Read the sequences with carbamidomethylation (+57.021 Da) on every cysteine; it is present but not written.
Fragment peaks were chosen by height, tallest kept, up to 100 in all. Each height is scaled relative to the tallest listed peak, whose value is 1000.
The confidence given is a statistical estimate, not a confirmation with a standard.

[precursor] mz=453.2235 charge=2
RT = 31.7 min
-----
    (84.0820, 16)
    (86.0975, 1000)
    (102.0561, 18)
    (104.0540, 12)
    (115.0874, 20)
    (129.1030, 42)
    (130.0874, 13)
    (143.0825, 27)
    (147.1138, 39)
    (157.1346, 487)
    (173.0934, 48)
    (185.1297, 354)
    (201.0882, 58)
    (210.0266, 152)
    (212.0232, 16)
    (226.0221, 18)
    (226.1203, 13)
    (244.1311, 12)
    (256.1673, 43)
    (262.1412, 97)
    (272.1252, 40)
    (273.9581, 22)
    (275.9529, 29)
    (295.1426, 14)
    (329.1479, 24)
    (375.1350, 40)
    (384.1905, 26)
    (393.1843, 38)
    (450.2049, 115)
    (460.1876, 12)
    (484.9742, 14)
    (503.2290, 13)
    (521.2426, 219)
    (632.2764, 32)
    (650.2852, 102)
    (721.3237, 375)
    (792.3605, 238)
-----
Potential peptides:
1) LAAEAGMDK - 99%
PTMs: none
Chemical formula: C37H64N10O14S
Share of listed intensity explained: 92%
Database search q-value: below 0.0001
Order not shown by the fragments: none
Interpreted peaks: 147.1138 y1+ | 262.1412 y2+ | 393.1843 y3+ | 450.2049 y4+ | 521.2426 y5+ | 650.2852 y6+ | 721.3237 y7+ | 792.3605 y8+ | 185.1297 b2+ | 256.1673 b3+ | 129.1030 y1-H2O+ | 130.0874 y1-NH3+ | 244.1311 y2-H2O+ | 503.2290 y5-H2O+ | 632.2764 y6-H2O+ | 157.1346 a2+ | 115.0874 AA-CO internal | 143.0825 AA internal | 173.0934 AE-CO internal | 201.0882 AE internal | 272.1252 AAE internal | 329.1479 AEAG internal | 375.1350 AGMD internal | 84.0820 imm(K-NH3) | 86.0975 imm(L/I) | 102.0561 imm(E) | 104.0540 imm(M)

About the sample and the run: Cleaved with trypsin. The instrument in this experiment was Q Exactive.